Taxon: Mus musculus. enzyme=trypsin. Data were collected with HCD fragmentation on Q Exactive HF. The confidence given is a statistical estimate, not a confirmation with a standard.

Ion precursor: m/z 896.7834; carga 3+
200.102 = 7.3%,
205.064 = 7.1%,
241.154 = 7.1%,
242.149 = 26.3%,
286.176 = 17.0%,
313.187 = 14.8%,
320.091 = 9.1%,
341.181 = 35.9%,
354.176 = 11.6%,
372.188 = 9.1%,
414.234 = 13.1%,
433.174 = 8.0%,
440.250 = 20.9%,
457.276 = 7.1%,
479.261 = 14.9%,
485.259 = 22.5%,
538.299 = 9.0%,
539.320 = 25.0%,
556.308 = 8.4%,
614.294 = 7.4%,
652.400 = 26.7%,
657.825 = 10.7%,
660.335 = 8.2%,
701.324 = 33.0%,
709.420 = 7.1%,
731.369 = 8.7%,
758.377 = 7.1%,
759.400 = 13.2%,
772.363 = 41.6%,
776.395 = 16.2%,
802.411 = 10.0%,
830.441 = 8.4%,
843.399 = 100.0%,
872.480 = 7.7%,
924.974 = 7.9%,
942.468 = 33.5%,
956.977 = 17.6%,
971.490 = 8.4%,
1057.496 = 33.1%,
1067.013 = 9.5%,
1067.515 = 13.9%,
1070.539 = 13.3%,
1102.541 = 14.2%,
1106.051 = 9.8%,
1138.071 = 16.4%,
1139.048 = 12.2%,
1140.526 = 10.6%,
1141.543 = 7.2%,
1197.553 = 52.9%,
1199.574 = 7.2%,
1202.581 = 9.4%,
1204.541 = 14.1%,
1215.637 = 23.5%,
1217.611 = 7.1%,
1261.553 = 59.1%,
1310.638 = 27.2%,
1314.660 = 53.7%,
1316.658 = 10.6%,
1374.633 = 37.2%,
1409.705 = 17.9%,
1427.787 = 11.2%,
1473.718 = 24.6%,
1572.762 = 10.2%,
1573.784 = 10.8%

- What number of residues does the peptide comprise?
  25 residues in total.

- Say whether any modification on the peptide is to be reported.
  Yes, this peptide has oxidation on M16.

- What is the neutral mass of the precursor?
  Computed: 2687.328 Da. Method: (m/z − 1.00728) × 3.

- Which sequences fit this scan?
  TAIQAAGYPDKVVIGM[Oxidation]DVAASEFYR
Certainty: secure, 99%

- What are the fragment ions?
  614.294 y4, 701.324 y5, 772.363 y6, 843.399 y7, 942.468 y8, 1057.496 y9, 1204.541 y10, 1261.553 y11, 1374.633 y12, 1473.718 y13, 1572.762 y14, 956.977 y17^2+, 1067.013 y19^2+, 286.176 b3, 414.234 b4, 556.308 b6, 776.395 b8, 1215.637 b12, 1427.787 b14, 1102.541 b22^2+, 1140.526 y10-64, 1197.553 y11-64, 1310.638 y12-64, 1409.705 y13-64, 924.974 y17-64^2+, 538.299 b6-18, 758.377 b8-18, 200.102 int. QA, 205.064 int. GM[Oxidation], 242.149 int. IQ, 313.187 int. AIQ, 320.091 int. GM[Oxidation]D, 341.181 int. PDK, 433.174 int. GYPD, 440.250 int. PDKV, 539.320 int. PDKVV, 652.400 int. PDKVVI, 1067.515 y19^2+ M+1

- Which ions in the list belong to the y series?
  y4, y5, y6, y7, y8, y9, y10, y11, y12, y13, y14, y17 and y19.

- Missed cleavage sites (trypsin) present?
  1 (after K11).

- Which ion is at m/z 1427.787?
  That's b14 at m/z 1427.787, in other words the first 14 residues (TAIQAAGYPDKVVI), charge 1+.